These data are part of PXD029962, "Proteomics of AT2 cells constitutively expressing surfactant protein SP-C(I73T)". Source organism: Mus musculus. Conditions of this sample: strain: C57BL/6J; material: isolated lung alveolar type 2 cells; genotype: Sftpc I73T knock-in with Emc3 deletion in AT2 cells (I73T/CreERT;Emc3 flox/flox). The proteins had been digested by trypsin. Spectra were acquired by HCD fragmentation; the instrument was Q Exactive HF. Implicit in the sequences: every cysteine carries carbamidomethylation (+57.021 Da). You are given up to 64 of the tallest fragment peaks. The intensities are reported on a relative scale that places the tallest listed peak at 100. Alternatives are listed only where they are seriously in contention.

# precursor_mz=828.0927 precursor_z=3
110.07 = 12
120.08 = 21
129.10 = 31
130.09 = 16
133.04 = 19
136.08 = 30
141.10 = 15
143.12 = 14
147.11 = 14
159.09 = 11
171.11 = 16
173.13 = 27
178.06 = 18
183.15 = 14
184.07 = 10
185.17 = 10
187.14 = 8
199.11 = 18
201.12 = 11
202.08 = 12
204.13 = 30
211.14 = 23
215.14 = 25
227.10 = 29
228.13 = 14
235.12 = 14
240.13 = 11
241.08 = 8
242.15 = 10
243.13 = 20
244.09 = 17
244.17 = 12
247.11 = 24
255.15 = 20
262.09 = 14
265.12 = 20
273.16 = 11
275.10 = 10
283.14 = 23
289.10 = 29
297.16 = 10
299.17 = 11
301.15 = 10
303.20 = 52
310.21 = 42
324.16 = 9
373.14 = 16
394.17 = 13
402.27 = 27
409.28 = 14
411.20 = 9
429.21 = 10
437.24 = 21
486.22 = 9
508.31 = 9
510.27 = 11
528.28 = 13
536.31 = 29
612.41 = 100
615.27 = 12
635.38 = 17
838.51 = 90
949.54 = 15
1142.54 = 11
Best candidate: not identified
Observed mass: 2481.256 Da